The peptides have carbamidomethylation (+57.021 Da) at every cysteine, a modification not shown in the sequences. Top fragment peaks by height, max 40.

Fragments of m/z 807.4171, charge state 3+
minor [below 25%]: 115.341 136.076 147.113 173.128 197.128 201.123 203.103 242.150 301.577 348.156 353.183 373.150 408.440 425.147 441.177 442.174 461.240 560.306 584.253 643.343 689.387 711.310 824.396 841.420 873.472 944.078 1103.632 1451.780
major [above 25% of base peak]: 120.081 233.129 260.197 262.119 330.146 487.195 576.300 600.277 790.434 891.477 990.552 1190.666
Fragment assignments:
  147.113 y1 +K
  260.197 y2 +L
  576.300 y5 +NSD
  689.387 y6 +L
  790.434 y7 +T
  891.477 y8 +T
  990.552 y9 +V
  1103.632 y10 +L
  1190.666 y11 +S
  373.150 b3 +[-17.0265]-QNF
  487.195 b4 +N
  600.277 b5 +L
  841.420 b7 +QL
  873.472 y8-H2O
  711.310 b6-NH3
  824.396 b7-NH3
  173.128 internal-SL-CO
  201.123 internal-SL
  203.103 internal-TT
  242.150 internal-LQ
  262.119 internal-NF
  330.146 internal-PYS-H2O
  348.156 internal-PYS
  461.240 internal-PYSL
  560.306 internal-PYSLV
  120.081 immonium F
  136.076 immonium Y
Best candidate: [-17.0265]-QNFNLQLEPYSLVTTLNSDLK
Reliability: near certain
Formula: C109H170N26O36 | Theoretical neutral mass: 2419.2271 Da | Intensity explained: 81% | Backbone bonds with an ion: 13 of 20 | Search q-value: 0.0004

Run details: Proteolysis was carried out with trypsin. The measurements were made on Q Exactive.